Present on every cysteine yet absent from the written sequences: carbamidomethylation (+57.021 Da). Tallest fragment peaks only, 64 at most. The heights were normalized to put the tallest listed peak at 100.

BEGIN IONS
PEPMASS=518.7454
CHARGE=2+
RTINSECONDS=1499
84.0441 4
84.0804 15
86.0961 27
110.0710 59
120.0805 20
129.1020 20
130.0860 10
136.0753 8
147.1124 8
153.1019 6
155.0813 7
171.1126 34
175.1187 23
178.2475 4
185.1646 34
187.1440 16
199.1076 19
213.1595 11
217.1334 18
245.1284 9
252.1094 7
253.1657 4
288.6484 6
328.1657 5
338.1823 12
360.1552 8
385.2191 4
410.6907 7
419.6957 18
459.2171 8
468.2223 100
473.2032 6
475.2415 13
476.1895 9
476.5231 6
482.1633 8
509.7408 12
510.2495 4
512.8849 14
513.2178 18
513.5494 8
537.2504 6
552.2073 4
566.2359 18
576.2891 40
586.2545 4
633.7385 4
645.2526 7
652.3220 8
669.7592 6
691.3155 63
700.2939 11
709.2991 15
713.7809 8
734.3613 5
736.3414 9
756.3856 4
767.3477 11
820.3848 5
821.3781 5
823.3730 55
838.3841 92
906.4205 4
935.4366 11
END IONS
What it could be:
1) TPFDTHYR (secure)
PTMs: none; Elemental formula: C47H65N13O14; Mass error: -1.1 ppm; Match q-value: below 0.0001; Residues whose order the peaks leave open: none
Marked peaks: 468.2223 -> y7(2+), 838.3841 -> y6, 691.3155 -> y5, 110.0710 -> Imm-H, 576.2891 -> y4, 171.1126 -> a2, 175.1187 -> y1, 120.0805 -> Imm-F, 199.1076 -> b2, 217.1334 -> internal PF-CO, 419.6957 -> y6(2+), 475.2415 -> y3, 338.1823 -> y2, 509.7408 -> parent-H2O(2+), 935.4366 -> y7, 245.1284 -> internal PF, 360.1552 -> internal PFD, 136.0753 -> Imm-Y, 459.2171 -> y7-H2O(2+), 410.6907 -> y6-H2O(2+), 288.6484 -> y4(2+), 328.1657 -> b3-H2O
Apparently also in the isolation window: IRDWYQR [z=2] - 385.2191 -> b3, 652.3220 -> y4, 734.3613 -> b5, 767.3477 -> y5

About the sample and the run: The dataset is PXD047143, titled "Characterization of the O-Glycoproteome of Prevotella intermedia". Sample: Prevotella intermedia ATCC 25611 = DSM 20706. Sample details: strain: ATCC 25611. The digesting enzyme was trypsin. The instrument was Orbitrap Fusion Lumos.